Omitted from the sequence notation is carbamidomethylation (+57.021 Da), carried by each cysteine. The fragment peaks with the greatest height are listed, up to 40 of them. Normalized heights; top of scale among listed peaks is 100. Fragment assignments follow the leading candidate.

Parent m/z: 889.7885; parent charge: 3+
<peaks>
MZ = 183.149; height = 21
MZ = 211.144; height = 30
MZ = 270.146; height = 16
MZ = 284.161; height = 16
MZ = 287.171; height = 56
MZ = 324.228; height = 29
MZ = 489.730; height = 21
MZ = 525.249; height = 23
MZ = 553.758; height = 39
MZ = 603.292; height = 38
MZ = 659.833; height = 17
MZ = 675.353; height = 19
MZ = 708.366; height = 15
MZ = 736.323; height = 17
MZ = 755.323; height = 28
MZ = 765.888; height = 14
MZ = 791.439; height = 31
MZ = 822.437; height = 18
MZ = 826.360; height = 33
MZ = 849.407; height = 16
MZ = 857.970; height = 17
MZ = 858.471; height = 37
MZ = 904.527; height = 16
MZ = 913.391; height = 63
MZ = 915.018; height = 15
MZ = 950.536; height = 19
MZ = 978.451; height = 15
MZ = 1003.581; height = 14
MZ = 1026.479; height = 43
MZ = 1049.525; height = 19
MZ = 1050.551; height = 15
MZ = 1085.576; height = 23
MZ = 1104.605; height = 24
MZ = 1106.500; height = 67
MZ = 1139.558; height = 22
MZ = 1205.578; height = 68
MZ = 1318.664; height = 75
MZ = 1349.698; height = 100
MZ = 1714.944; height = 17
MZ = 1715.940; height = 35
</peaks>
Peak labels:
m/z 183.15: internal-LP-CO
m/z 211.14: internal-LP
m/z 324.23: internal-LPL
m/z 489.73: b9++
m/z 525.25: b10++
m/z 553.76: b11++
m/z 603.29: b12++
m/z 659.83: b13++
m/z 675.35: y13++
m/z 708.37: b14++
m/z 736.32: b7
m/z 755.32: y7
m/z 826.36: y8
m/z 849.41: b8
m/z 913.39: y9
m/z 978.45: b9
m/z 1026.48: y10
m/z 1106.50: b11
m/z 1139.56: y11
m/z 1205.58: b12
m/z 1318.66: b13
m/z 1349.70: y13
Proposed peptides:
#1 HIDPGSEIEAGVLPLLLSASTDSSMK	0.99
Elemental formula: C115H191N29O41S
Theoretical neutral mass: 2666.3473 Da
Matched intensity: 67%
Bond coverage: 13 of 25
Protein: Very large A-kinase anchor protein (CRYBG3, Q68DQ2)
Residues: 268-293
Residues the ladder does not order: H1-E7, S20-K26

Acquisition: Species sampled: Homo sapiens. The sample: run type: fraction series; material: cell lysate tryptic digest; method: 2D SCX-RP UHPLC-MS/MS, long gradients; fraction: SCX 50 mM salt step. The digest was prepared with trypsin. How were the ions fragmented? By HCD.